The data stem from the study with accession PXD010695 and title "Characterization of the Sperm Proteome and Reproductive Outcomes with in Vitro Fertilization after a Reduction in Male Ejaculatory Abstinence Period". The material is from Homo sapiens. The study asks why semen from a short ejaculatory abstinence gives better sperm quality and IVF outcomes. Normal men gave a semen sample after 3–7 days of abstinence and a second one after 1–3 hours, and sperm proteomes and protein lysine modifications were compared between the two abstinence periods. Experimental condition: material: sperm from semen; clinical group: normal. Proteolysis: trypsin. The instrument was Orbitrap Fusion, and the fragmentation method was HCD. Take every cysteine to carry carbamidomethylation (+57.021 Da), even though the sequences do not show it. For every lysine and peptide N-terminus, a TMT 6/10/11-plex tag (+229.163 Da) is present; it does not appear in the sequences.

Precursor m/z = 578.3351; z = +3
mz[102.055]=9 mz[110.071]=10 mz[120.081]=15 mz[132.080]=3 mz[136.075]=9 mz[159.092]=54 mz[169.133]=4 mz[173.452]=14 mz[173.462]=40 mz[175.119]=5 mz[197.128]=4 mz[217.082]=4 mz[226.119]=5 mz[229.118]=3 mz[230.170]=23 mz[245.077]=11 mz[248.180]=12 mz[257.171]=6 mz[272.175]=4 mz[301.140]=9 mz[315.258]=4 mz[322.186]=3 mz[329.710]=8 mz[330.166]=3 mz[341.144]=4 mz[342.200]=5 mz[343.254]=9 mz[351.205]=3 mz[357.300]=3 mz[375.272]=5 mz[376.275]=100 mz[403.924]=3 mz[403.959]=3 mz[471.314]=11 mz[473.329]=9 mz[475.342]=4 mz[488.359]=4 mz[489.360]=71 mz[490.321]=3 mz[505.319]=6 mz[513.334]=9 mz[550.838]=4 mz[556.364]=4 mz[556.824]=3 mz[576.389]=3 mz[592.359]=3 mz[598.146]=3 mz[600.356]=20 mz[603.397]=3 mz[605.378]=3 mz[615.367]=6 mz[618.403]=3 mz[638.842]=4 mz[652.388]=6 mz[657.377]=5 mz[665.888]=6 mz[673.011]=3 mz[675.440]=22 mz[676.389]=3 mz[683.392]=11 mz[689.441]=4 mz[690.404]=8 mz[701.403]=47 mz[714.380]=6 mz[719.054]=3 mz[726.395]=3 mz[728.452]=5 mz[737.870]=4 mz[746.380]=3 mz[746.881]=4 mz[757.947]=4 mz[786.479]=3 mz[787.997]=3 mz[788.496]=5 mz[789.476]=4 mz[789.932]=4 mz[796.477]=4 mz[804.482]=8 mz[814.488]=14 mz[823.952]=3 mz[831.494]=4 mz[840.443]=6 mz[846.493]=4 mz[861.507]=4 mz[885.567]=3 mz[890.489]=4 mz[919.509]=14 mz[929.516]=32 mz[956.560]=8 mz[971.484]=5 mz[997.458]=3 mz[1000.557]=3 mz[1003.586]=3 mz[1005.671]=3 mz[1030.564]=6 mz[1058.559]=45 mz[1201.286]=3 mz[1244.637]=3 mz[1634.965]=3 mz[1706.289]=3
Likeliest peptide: IQETIDEWLK, 99%
Formula: C74[13C]8H131N15[15N]2O23 | Calculated monoisotopic mass: 1731.9813 Da | Precursor error: +1.3 ppm | Bond coverage: 9 of 9 | Source protein: Dynein axonemal heavy chain 12 (DNAH12, Q6ZR08) | Order not shown by the fragments: none
Peak annotations: 102.055 = immonium E; 159.092 = immonium W; 217.082 = internal DE-CO; 229.118 = internal ID; 230.170 = intact tag; 245.077 = internal DE; 315.258 = a1+; 329.710 = y3-NH3++; 330.166 = internal TID; 343.254 = b1+; 376.275 = y1+; 471.314 = b2+; 489.360 = y2+; 600.356 = b3+; 675.440 = y3+; 683.392 = b4-H2O+; 701.403 = b4+; 786.479 = y4-H2O+; 796.477 = b5-H2O+; 804.482 = y4+; 814.488 = b5+; 919.509 = y5+; 929.516 = b6+; 1030.564 = a7+; 1058.559 = b7+; 1244.637 = b8+